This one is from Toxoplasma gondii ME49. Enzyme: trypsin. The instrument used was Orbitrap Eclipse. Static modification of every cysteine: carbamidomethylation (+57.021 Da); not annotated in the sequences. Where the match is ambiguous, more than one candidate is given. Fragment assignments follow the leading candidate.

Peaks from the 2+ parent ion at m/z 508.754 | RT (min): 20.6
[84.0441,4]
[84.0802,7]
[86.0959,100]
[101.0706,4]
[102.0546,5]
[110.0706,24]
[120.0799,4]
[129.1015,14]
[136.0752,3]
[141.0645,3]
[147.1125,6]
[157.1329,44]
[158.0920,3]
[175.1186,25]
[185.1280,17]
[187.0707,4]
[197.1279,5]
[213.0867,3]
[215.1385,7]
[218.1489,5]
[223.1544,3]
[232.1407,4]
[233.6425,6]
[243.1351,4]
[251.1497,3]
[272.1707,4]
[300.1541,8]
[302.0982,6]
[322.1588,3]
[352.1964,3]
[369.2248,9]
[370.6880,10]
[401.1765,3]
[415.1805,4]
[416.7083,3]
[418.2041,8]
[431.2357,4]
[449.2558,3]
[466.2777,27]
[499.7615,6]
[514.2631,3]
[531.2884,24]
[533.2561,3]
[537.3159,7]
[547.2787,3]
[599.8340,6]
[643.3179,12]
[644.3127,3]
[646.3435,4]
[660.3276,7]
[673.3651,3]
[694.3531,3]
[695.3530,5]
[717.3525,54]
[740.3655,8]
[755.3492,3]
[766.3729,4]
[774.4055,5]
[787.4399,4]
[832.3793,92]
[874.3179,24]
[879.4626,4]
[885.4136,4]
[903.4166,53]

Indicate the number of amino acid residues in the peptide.
9 amino acid residues.

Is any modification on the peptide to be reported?
No reportable modification.

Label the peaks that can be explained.
175.1186 = y1, 418.2041 = y3, 531.2884 = y4, 660.3276 = y5, 717.3525 = y6, 832.3793 = y7, 903.4166 = y8, 185.1280 = b2, 300.1541 = b3, 158.0920 = y1-17, 401.1765 = y3-17, 514.2631 = y4-17, 322.1588 = y5-17^2+, 885.4136 = y8-18, 157.1329 = a2, 187.0707 = internal AD, 215.1385 = internal EL-28, 243.1351 = internal EL, 302.0982 = internal DGE, 415.1805 = internal DGEL, 84.0441 = immonium E-18, 86.0959 = immonium L/I, 101.0706 = immonium Q, 102.0546 = immonium E

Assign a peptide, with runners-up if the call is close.
LADGELQDR
Match confidence: 99%

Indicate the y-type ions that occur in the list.
y1, y3, y4, y5, y6, y7 and y8.

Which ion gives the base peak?
The ion immonium L/I accounts for m/z 86.0959: the immonium ion of leucine or isoleucine.

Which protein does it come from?
Glycogen debranching enzyme (TGME49_226910, S8EXR5), residues 401 to 409.